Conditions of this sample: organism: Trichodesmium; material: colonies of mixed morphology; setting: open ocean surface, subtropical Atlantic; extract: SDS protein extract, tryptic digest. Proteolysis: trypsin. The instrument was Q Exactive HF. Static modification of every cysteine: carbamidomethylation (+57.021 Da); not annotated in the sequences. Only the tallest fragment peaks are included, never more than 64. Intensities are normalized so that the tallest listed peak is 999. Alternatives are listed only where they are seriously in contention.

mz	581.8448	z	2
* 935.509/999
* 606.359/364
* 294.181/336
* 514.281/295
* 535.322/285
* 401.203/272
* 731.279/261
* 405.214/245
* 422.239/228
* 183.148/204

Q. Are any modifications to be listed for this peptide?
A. No modifications to list.

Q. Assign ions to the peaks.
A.
y2 +FK: 294.181
y3 +Q: 422.239
y4 +I: 535.322
y5 +A: 606.359
y8 +SEI: 935.509
y3-NH3: 405.214
int(SEIA): 401.203

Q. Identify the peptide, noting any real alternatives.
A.
#1 KVSEIAIQFK | 99%

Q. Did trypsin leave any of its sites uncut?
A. Number missed: 1, directly after K1.

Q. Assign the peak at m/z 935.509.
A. The peak at m/z 935.509 belongs to y8, i.e. the last 8 residues (SEIAIQFK), charge 1+.

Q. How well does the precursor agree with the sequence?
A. The computed m/z is 581.8452; the error is therefore -0.6 ppm.

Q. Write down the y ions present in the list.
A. y2, y3, y4, y5 and y8.